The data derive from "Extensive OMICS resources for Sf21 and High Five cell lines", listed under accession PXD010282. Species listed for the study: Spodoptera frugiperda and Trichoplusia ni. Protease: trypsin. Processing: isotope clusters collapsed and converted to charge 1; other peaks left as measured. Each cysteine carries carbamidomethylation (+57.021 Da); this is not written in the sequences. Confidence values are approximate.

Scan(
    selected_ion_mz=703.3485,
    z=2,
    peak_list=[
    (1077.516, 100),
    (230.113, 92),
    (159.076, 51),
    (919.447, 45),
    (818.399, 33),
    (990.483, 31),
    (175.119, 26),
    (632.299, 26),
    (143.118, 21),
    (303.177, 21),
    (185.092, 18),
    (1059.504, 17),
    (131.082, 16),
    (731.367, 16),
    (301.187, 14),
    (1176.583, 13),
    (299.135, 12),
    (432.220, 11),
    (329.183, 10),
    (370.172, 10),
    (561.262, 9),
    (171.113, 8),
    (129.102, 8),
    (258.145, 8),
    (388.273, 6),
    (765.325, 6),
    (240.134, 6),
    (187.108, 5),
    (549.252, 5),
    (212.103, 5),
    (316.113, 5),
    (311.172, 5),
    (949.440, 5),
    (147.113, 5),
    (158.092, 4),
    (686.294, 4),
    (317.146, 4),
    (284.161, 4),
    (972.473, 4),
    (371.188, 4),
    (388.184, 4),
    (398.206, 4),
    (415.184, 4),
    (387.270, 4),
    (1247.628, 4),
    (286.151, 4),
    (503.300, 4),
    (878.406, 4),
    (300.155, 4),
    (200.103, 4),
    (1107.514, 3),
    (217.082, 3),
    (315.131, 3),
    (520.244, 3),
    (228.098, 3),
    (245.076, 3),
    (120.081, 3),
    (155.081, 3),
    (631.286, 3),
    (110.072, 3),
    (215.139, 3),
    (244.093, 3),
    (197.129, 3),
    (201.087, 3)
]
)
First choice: SAAVSATSVAEEQR
Match confidence: very strong
Modifications: none | Cleavages seen: 12 of 13 | Source protein: Elongin-C (LOC118277301, A0A9R0DG24) | Protein positions: 12-25 | Protein's organism: Spodoptera frugiperda
Fragment annotation:
131.082 → a(2)
143.118 → int AV-28
158.092 → y(1)-17
159.076 → b(2)
171.113 → int AV
175.119 → y(1)
187.108 → int VS
201.087 → int AE
212.103 → b(3)-18
230.113 → b(3)
240.134 → int AVS-18
258.145 → int AVS
286.151 → y(2)-17
300.155 → int VAE
301.187 → a(4)
303.177 → y(2)
311.172 → b(4)-18
329.183 → b(4)
398.206 → b(5)-18
432.220 → y(3)
561.262 → y(4)
632.299 → y(5)
731.367 → y(6)
818.399 → y(7)
919.447 → y(8)
972.473 → y(9)-18
990.483 → y(9)
1059.504 → y(10)-18
1077.516 → y(10)
1176.583 → y(11)
1247.628 → y(12)